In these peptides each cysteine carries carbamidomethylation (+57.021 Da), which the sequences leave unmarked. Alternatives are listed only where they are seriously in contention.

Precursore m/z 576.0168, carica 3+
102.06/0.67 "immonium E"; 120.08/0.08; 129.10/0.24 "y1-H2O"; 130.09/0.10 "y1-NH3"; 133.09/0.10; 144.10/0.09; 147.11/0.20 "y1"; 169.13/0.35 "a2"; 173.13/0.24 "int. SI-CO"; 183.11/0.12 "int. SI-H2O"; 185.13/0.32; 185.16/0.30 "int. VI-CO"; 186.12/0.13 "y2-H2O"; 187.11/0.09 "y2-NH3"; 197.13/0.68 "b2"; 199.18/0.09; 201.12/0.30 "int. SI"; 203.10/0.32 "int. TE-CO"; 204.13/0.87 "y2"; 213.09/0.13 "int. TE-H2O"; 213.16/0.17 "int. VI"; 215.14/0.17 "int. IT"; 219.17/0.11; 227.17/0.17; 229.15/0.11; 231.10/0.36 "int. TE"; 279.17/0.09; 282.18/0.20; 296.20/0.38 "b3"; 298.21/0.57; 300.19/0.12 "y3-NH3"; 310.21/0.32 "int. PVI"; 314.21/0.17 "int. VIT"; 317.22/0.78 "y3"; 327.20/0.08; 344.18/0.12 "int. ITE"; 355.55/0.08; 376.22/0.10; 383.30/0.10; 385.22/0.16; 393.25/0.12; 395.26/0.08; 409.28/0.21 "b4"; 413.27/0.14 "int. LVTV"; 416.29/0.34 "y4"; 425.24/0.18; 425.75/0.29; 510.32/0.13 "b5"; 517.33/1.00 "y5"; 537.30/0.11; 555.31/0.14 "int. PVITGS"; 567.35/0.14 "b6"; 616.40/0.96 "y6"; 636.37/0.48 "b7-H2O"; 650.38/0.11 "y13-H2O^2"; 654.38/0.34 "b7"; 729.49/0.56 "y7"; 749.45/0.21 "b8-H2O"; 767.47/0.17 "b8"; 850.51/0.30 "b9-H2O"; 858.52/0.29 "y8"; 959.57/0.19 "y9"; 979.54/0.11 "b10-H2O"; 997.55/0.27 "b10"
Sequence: VPVITGSITELVTVLGK (strong)
Chemical formula: C79H140N18O24; Calculated mass: 1725.0288 Da; Matched intensity: 81%; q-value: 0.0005; Observed mass: 1725.029 Da; Order taken from the database: V1-P2

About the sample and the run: Peptides were generated by digestion with trypsin. MS/MS on Q Exactive HF, fragmentation by HCD.